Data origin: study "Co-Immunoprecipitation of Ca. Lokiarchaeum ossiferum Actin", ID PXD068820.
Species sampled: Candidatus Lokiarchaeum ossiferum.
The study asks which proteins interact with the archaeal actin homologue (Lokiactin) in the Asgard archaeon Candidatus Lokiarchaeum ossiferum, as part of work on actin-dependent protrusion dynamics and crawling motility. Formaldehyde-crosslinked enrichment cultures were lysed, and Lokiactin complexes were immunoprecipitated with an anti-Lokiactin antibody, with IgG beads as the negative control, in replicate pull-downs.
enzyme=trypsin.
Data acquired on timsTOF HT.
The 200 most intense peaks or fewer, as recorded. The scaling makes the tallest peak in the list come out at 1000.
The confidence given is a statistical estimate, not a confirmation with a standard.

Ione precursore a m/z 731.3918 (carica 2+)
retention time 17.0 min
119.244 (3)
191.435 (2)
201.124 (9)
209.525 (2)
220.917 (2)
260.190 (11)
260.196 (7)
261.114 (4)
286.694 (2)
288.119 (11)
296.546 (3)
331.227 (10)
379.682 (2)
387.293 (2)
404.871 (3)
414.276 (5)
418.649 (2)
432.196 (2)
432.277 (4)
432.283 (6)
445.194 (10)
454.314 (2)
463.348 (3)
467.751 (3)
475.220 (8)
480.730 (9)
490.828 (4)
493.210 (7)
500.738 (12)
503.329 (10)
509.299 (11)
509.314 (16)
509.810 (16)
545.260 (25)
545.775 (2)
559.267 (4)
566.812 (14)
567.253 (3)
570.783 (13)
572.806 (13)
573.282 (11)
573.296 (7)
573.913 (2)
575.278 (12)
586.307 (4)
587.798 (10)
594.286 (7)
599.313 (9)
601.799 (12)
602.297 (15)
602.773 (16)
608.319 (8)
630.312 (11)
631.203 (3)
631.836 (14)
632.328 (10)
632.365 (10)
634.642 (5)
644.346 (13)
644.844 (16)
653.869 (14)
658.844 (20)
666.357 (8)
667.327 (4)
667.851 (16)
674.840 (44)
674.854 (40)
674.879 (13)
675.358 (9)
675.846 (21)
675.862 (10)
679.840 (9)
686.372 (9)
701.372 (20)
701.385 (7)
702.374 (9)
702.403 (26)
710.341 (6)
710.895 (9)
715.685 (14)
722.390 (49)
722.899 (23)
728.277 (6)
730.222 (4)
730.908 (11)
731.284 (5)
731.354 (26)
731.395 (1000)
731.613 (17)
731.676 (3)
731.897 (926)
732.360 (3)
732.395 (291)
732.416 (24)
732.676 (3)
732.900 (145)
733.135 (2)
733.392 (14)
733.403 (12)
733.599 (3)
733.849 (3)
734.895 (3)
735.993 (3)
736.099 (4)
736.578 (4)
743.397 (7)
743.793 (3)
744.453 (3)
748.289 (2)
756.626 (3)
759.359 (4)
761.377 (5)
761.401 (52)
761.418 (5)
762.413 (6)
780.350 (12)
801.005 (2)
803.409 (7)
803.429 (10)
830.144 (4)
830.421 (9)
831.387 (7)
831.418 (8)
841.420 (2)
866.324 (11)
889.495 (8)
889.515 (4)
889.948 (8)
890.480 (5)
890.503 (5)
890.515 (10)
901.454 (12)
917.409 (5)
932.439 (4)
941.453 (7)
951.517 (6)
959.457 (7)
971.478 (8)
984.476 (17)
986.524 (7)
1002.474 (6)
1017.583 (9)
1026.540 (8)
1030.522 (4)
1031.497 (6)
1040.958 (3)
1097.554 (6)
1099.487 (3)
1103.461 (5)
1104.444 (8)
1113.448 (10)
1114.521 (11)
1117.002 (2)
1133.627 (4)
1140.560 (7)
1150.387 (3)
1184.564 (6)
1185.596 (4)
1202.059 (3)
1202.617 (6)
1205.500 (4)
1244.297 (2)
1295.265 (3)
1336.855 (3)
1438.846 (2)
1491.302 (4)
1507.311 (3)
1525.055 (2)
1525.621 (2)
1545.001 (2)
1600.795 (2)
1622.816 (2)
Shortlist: {"LSEDKKEEATALK": "99%"}
Molecular formula: C62H108N16O24
Calculated mass: 1460.7722 Da
Precursor mass error: -2.2 ppm
From protein: BAR domain-containing protein (NEF87_001895, A0ABY6HQ20)
Location: 42-54
Protein's organism: Candidatus Lokiarchaeum
Precursor neutral mass: 1460.769 Da
Residues whose order the peaks leave open: L12-K13
Peaks accounted for: 201.12 b2; 260.20 y2; 331.23 y3; 414.28 y4-18; 432.28 y4; 445.19 b4; 509.30 y9^2+; 566.81 y10^2+; 573.28 b5; 601.80 b11^2+; 602.30 b11^2+ iso1; 632.37 y6; 674.85 y12^2+; 675.36 y12^2+ iso1; 675.86 y12^2+ iso2; 701.39 b6; 722.39 parent-18^2+; 731.40 parent^2+; 731.90 parent^2+ iso1; 732.40 parent^2+ iso2; 732.90 parent^2+ iso3; 743.40 y7-18; 761.40 y7; 830.42 b7; 831.42 b7 iso1; 889.50 y8; 941.45 b8-18; 959.46 b8; 1017.58 y9; 1030.52 b9; 1114.52 b10-17; 1184.56 b11-18